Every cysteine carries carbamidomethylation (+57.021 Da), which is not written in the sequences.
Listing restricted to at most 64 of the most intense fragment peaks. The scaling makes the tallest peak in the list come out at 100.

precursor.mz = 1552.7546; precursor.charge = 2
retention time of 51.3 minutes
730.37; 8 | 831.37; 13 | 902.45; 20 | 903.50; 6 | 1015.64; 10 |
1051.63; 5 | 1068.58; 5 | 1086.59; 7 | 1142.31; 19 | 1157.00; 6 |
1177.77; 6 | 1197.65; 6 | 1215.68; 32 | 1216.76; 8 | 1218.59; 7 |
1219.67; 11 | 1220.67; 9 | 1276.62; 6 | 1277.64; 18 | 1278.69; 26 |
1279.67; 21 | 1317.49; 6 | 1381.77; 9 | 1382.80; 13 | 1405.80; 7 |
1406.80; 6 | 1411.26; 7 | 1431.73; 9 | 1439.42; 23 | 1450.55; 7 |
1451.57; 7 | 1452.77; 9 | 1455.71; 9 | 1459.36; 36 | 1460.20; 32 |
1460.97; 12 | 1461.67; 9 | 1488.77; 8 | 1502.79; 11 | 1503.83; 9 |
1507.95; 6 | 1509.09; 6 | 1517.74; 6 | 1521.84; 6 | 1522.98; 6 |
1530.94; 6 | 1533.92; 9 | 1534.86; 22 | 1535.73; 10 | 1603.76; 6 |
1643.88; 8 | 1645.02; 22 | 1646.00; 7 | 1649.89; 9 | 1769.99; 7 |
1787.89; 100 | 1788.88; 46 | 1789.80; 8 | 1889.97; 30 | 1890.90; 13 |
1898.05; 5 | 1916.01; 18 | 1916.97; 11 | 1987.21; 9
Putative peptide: NILCYSAPAAGAKPSTATDEAIATCLYFK
Confidence: 99%
Mods: only the fixed ones
Monoisotopic mass: 3103.4995 Da
Error: -1.5 ppm
Intensity explained: 52%
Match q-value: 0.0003
Order not fixed by the main ion series: N1-I2, C4-S6, P8-G11, P14-S15, T18-D19, I22-A23, C25-K29
Marked peaks: 1787.89 (y16), 1788.88 (y16 iso1), 1215.68 (y10), 1889.97 (b19), 1439.42 (y27++), 902.45 (b8-NH3 or y7), 1142.31 (y22++), 1916.01 (y17), 831.37 (y6), 1890.90 (b19 iso1), 1382.80 (y26++), 1916.97 (y17 iso1), 1502.79 (y13), 1015.64 (y8), 1987.21 (y18), 1431.73 (y12), 1503.83 (y13 iso1), 1216.76 (y10 iso1), 730.37 (y5), 1769.99 (y16-H2O), 1086.59 (y9), 1197.65 (y10-H2O), 1177.77 (y23++), 1603.76 (y14), 1068.58 (y9-H2O), 1898.05 (y17-H2O)

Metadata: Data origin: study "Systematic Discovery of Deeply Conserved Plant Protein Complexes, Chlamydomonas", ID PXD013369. Sample source (organism): Chlamydomonas reinhardtii. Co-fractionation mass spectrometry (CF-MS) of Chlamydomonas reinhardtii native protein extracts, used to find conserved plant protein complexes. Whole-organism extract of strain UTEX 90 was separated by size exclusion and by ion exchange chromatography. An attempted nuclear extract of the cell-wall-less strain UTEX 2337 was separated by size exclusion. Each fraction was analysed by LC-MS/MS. Protease for the digest: trypsin. Which fragmentation method? CID. MS2 resolution: low (0.5 m/z tolerance).